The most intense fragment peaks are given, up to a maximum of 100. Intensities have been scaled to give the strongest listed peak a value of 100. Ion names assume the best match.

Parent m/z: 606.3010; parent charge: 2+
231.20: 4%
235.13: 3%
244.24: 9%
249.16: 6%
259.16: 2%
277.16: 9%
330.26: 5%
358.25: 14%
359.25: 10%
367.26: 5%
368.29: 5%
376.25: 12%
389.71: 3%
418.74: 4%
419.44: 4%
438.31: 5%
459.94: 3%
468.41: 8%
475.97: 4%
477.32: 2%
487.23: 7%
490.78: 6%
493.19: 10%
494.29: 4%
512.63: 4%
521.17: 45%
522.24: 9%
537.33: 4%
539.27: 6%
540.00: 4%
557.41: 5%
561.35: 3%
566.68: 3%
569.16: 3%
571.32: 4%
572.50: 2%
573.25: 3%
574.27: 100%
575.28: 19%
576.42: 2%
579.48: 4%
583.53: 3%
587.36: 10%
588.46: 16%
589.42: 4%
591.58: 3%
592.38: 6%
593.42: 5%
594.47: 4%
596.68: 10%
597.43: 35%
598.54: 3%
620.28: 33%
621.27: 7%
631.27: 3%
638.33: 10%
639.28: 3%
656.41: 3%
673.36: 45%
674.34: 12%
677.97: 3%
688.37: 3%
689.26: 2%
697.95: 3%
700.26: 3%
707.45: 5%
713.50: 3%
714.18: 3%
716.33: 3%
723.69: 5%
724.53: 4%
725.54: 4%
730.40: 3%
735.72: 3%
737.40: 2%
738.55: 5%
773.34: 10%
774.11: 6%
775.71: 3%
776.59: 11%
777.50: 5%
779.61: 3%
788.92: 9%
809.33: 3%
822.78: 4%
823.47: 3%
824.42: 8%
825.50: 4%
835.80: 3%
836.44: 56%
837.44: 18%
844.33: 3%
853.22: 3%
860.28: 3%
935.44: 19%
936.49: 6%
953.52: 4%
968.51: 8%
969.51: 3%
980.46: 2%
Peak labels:
244.24 → y2+
359.25 → y3+
487.23 → y4+
574.27 → y5+
673.36 → y6+
836.44 → y7+
935.44 → y8+
277.16 → b2+
376.25 → b3+
539.27 → b4+
638.33 → b5+
968.51 → b8+
259.16 → b2-H2O+
358.25 → b3-H2O+
521.17 → b4-H2O+
620.28 → b5-H2O+
707.45 → b6-H2O+
249.16 → a2+
597.43 → precursor-H2O++
522.24 → b4-H2O+ isotope
575.28 → y5+ isotope
621.27 → b5-H2O+ isotope
639.28 → b5+ isotope
674.34 → y6+ isotope
837.44 → y7+ isotope
936.49 → y8+ isotope
969.51 → b8+ isotope
Candidate peptides:
- EFVYVSQDPK - very strong, 99%
Molecular formula: C56H82N12O18; Calculated monoisotopic mass: 1210.5870 Da; Precursor mass error: +0.4 ppm; Matched intensity: 61%; Bond coverage: 7 of 9; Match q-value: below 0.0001; Neutral mass: 1210.587 Da; Residues the ladder does not order: E1-F2, P9-K10

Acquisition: Sample source (organism): Magallana gigas. For digestion, trypsin was used. Fragment m/z values are accurate only to about 0.5.